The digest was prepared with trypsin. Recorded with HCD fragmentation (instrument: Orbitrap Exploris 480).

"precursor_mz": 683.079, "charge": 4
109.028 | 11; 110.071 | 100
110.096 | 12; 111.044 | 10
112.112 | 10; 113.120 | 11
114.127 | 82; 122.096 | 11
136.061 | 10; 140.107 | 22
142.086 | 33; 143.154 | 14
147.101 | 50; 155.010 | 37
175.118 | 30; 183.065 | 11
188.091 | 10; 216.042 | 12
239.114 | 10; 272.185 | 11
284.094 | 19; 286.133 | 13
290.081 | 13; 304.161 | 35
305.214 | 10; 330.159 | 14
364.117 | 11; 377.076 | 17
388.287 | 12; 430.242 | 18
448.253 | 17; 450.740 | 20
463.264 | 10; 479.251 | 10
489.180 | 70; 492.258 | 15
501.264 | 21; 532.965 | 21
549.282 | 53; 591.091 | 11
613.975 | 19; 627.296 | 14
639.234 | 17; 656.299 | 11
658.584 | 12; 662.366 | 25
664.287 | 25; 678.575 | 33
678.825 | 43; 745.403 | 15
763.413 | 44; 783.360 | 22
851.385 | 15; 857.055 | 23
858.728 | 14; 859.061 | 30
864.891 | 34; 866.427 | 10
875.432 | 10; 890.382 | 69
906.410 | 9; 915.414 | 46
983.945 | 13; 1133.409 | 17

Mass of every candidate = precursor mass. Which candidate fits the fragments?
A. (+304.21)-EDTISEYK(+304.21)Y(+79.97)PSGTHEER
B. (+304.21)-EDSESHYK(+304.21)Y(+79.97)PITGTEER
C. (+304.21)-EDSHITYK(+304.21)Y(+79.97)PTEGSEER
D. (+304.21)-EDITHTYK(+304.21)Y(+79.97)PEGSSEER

Pick D, (+304.21)-EDITHTYK(+304.21)Y(+79.97)PEGSSEER.

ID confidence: 98%
Marked peaks:
110.071,Imm-H
175.118,y1
216.042,Imm-Y(ph)
239.114,int(TH)
304.161,y2
305.214,intact tag
450.740,b5++
492.258,b6-H2O++
501.264,b6++
532.965,b8+++
549.282,b2
613.975,b9+++
656.299,y13+++
658.584,precursor-H3PO4++++
662.366,b3
664.287,y6
678.575,precursor-H2O++++
678.825,precursor-NH3++++
745.403,b4-H2O
763.413,b4
783.360,y10++
864.891,y11++
890.382,y8
906.410,y12-H2O++
915.414,y12++
983.945,y13++
1133.409,y9